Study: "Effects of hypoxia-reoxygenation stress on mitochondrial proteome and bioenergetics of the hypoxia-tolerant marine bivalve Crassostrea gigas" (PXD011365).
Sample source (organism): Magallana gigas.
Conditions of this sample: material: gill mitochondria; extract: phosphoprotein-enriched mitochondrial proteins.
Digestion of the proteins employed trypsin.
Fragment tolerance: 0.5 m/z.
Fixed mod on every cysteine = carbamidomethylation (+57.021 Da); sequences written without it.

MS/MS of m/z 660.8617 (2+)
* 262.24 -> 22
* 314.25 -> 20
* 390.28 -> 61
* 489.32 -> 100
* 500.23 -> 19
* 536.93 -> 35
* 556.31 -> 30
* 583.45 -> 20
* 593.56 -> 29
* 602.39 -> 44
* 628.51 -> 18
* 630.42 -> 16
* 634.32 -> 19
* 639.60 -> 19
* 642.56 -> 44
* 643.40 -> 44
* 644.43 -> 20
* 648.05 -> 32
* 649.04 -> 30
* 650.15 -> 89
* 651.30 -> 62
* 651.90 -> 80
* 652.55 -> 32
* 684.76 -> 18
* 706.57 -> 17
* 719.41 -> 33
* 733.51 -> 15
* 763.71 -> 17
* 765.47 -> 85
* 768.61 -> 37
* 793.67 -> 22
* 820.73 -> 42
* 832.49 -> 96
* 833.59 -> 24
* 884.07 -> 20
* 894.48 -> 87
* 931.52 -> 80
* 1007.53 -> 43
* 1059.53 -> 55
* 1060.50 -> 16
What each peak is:
y2 262.24
y3 390.28
y4 489.32
y5 602.39
y6 765.47
y7 894.48
y8 1007.53
b3 314.25
b5 556.31
b6 719.41
b7 832.49
b8 931.52
b9 1059.53
precursor-H2O^2+ 651.90
b7 isotope 833.59
b9 isotope 1060.50
Peptide candidates:
1. VDVIEYLVQSR (0.99)
Modifications: none; Calculated mass: 1319.7085 Da; Explained intensity: 55%; Observed mass: 1319.709 Da; Residues whose order the peaks leave open: V1-V3, S10-R11